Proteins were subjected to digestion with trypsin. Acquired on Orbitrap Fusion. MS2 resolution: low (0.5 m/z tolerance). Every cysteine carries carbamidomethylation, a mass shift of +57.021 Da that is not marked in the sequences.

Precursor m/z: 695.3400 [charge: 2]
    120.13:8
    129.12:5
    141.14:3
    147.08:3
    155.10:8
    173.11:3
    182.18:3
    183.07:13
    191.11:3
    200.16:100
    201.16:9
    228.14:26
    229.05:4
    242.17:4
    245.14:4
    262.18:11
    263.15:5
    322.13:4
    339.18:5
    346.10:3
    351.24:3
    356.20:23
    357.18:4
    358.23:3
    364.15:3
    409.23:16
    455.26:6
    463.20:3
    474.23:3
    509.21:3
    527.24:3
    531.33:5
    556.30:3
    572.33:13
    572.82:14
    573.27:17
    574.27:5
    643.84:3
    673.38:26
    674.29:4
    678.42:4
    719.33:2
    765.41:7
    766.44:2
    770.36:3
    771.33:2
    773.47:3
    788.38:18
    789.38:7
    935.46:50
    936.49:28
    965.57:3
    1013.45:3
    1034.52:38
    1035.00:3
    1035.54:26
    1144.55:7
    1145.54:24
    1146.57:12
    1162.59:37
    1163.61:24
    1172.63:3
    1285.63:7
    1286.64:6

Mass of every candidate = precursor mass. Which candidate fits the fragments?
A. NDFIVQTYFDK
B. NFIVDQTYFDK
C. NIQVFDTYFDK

NIQVFDTYFDK, choice C.

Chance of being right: 99%
Peak labels:
mz,ion
200.16,a2
935.46,y7
1034.52,y8
1162.59,y9
936.49,y7 iso1
673.38,y5
228.14,b2
1163.61,y9 iso1
1145.54,y9-NH3
356.20,b3
788.38,y6
409.23,y3
572.82,y9-H2O++
572.33,y4
1146.57,y9-NH3 iso1
262.18,y2
120.13,immonium F
789.38,y6 iso1
1144.55,y9-H2O
455.26,b4
339.18,b3-NH3
129.12,y1-H2O
357.18,b3 iso1
245.14,y2-NH3
674.29,y5 iso1
147.08,y1
770.36,y6-H2O